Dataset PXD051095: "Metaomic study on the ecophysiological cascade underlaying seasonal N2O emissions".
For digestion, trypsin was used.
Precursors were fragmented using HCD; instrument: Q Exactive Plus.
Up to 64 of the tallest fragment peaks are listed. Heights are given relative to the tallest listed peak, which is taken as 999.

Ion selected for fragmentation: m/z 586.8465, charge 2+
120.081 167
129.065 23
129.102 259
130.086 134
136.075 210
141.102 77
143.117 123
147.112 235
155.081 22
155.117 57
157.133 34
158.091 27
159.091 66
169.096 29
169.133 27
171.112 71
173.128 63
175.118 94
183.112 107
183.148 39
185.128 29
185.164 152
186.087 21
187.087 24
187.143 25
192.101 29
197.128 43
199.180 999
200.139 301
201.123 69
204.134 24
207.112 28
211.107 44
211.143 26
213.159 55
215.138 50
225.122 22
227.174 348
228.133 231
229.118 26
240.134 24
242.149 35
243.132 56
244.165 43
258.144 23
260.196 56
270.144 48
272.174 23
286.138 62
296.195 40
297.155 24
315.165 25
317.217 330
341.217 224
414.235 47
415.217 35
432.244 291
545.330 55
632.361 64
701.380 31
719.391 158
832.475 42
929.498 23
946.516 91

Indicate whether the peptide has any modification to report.
Modified: yes (deamidation on N8).

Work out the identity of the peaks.
a(2) 199.180
b(2) 227.174
y(3) 317.217
int. IN-CO 200.139
y(4) 432.244
y(1)-H2O 129.102
y(1) 147.112
int. IN 228.133
b(3) 341.217
y(7) 719.391
y(1)-NH3 130.086
int. GL-CO 143.117
int. IS-H2O 183.112
y(9) 946.516
int. GL 171.112
int. IS 201.123
y(6) 632.361
int. IS-CO 173.128
int. LN(deam)G 286.138
y(2) 260.196
y(5) 545.330
y(4)-H2O 414.235
y(8) 832.475
y(4)-NH3 415.217
y(7)-H2O 701.380
int. LN(deam) 229.118
int. NIS 315.165
int. NIS-H2O 297.155
y(9)-NH3 929.498

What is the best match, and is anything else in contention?
IINISSLN(deam)GLK 99%